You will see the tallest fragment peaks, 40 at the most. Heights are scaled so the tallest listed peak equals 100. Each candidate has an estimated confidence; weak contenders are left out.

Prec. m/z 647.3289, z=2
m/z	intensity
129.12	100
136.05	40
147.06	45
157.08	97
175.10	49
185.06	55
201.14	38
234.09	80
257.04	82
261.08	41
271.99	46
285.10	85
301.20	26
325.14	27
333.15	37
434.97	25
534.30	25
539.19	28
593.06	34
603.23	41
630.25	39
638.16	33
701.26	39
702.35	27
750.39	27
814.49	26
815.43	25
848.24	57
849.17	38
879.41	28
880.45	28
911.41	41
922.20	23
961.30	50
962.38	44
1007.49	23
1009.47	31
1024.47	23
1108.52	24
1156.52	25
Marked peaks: y1 147.06, y2 234.09, y3 333.15, y8 880.45, y9 1009.47, y10 1156.52, b2 285.10, b6 701.26, b7 848.24, b8 961.30, y1-H2O 129.12, a2 257.04, parent-H2O++ 638.16, b7 isotope 849.17
Candidate: HFEATDFLVSK
Assignment confidence: 0.99
Molecular formula: C60H88N14O18 | Theoretical neutral mass: 1292.6401 Da | Mass error: +2.4 ppm | Intensity explained: 44% | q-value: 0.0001 | Precursor neutral mass: 1292.643 Da | Residues whose order the peaks leave open: A4-D6

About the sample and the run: The sample material stems from Xenopus laevis. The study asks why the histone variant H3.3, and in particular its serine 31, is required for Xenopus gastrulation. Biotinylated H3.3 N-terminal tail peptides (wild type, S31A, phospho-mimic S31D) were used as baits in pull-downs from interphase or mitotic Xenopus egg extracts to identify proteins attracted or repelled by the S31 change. Sample conditions: material: egg extract; extract: biotinylated H3.3 N-terminal tail peptide pull-down, streptavidin beads. The digesting enzyme was trypsin. The mass spectrometer used was Orbitrap Fusion, with HCD as the fragmentation method. The fragment scans are low resolution (about ±0.5 m/z).